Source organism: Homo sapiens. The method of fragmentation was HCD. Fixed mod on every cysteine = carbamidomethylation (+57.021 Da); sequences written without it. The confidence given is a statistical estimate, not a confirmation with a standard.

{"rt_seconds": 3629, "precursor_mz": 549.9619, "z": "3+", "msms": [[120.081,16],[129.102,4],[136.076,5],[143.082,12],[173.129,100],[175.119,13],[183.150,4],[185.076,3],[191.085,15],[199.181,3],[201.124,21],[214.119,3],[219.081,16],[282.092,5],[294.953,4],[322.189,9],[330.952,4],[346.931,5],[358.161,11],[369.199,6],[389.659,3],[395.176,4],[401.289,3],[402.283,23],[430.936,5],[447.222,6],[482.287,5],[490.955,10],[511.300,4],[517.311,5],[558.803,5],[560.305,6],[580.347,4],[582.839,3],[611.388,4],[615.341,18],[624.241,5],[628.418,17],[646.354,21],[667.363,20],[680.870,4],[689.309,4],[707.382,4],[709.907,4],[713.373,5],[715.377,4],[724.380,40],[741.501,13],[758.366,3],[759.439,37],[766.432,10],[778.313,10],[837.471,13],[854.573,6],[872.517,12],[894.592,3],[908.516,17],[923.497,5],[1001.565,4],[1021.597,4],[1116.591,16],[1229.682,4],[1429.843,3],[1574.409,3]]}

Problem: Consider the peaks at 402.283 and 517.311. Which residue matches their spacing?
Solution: They sit 115.028 apart, and that matches aspartate (D) (residue mass 115.027).

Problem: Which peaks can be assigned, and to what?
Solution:
| m/z | ion |
|---|---|
| 402.28 | y3 +VRK |
| 517.31 | y4 +D |
| 646.35 | y5 +E |
| 759.44 | y6 +L |
| 872.52 | y7 +I |
| 1001.57 | y8 +E |
| 1116.59 | y9 +D |
| 558.80 | y9^2 |
| 1229.68 | y10 +L |
| 615.34 | y10^2 |
| 680.87 | y11^2 +M |
| 724.38 | y12^2 +S |
| 201.12 | b2 +SL |
| 129.10 | y1-H2O |
| 715.38 | y12-H2O^2 |
| 173.13 | a2 |
| 191.09 | SM-CO internal |
| 219.08 | SM internal |
| 358.16 | LDE internal |

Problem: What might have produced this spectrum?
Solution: SLSMLDEILEDVRK (secure)

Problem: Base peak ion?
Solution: The peak at m/z 173.129 belongs to a2, i.e. the first 2 residues (SL), charge 1+, minus CO.

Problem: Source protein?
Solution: Transmembrane and coiled-coil domain-containing protein 3 (TMCO3, Q6UWJ1), residues 176 to 189.

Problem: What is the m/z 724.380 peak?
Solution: That's y12^2 at m/z 724.380, in other words the last 12 residues (SMLDEILEDVRK), charge 2+.

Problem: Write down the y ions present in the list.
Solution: y3, y4, y5, y6, y7, y8, y9, y10, y11 and y12.